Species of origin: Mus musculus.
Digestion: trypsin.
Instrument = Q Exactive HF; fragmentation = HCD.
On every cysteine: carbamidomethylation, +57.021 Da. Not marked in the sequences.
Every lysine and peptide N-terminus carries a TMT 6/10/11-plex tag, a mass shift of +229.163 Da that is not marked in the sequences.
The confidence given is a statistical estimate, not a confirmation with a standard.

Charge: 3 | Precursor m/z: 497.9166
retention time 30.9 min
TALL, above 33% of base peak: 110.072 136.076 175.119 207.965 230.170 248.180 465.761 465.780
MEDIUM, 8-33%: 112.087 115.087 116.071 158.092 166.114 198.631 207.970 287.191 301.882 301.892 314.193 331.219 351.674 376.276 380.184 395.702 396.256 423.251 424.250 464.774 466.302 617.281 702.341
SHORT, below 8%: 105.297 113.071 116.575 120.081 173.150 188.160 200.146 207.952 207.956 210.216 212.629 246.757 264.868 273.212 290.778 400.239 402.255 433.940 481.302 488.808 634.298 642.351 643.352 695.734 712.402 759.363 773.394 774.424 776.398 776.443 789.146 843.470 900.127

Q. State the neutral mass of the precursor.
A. 1490.728 Da. Working: subtract the proton mass 1.00728 from the m/z, then multiply by 3.

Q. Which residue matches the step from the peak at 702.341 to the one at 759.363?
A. The distance between the peaks is 57.022, which fits the residue mass of glycine (G), 57.021.

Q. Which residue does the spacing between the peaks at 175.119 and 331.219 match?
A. Observed 156.100, residue mass 156.101, matched to arginine (R).

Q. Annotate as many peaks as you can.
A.
175.119,y1
331.219,y2
166.114,y2++
395.702,y7++
287.191,b1
424.250,b2
212.629,b2++
702.341,b4
351.674,b4++
759.363,b5
380.184,b5++
158.092,y1-NH3
314.193,y2-NH3
617.281,y5-NH3
396.256,a2
110.072,immonium H
112.087,immonium R-NH3
136.076,immonium Y
230.170,whole tag

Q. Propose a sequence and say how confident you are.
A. {"GHYDGVGMDRR": 0.99}

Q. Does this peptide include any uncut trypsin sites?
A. Cleavage did not occur after R10; the total is 1.

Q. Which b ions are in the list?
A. b1, b2, b4 and b5.